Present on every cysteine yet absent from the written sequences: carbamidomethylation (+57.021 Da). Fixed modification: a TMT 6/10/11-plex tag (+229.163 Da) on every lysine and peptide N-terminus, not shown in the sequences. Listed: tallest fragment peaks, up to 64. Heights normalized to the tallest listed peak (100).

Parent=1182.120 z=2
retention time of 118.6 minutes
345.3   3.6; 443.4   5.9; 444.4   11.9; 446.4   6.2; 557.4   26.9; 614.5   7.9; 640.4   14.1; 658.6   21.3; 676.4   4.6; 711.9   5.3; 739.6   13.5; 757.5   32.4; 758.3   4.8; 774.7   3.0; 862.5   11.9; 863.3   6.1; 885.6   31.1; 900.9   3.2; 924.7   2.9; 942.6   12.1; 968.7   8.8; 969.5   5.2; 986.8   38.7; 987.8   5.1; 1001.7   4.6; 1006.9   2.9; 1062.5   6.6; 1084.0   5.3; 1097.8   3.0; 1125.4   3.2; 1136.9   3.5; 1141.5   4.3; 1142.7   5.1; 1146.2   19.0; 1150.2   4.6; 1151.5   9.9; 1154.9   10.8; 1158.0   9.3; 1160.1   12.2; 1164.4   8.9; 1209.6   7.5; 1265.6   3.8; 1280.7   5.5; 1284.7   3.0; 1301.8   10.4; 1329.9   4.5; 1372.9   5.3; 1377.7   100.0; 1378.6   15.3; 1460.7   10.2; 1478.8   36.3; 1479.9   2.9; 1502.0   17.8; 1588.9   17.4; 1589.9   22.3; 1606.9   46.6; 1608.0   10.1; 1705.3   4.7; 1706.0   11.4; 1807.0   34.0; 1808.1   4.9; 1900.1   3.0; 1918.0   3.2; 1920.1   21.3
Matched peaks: {"1377.7": "y13", "1606.9": "y15", "986.8": "b7", "1478.8": "y14", "1807.0": "y17", "757.5": "b5", "885.6": "b6", "557.4": "b3", "1589.9": "y15-17", "1920.1": "y18", "658.6": "b4", "1502.0": "b12", "1588.9": "b13", "1378.6": "y13+i", "640.4": "b4-18", "739.6": "b5-18", "444.4": "b2", "862.5": "y8", "1706.0": "y16", "1154.9": "b9", "1301.8": "b10", "1608.0": "y15+i", "968.7": "b7-18", "1209.6": "y11", "1062.5": "y10", "446.4": "y4", "863.3": "y8+i", "1280.7": "y12", "1372.9": "b11", "987.8": "b7+i", "1808.1": "y17+i", "758.3": "b5+i", "676.4": "y6", "345.3": "b1", "1918.0": "b16", "1284.7": "b10-17", "1900.1": "b16-18", "1479.9": "y14+i"}
Potential peptides:
  DVITVQTPAFAESVTEGDVR | secure, 99%
Mods: only the fixed ones | Chemical formula: C100[13C]4H168N25[15N]O36 | Intensity explained: 79% | Bond coverage: 15 of 19 | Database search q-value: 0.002 | Protein match: Dihydrolipoyllysine-residue succinyltransferase component of 2-oxoglutarate dehydrogenase complex, mitochondrial (Dlst, Q9D2G2) | Protein positions: 70-89 | Precursor neutral mass: 2362.225 Da | Cleavage: one end was not made by the enzyme | Order not fixed by the main ion series: T15-E16, G17-R20

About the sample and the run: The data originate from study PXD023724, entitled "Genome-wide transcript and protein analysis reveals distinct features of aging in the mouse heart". Organism of origin: Mus musculus. Digestion: trypsin. Acquisition: CID on Orbitrap Fusion. Fragment masses are of low resolution, good to about 0.5 m/z.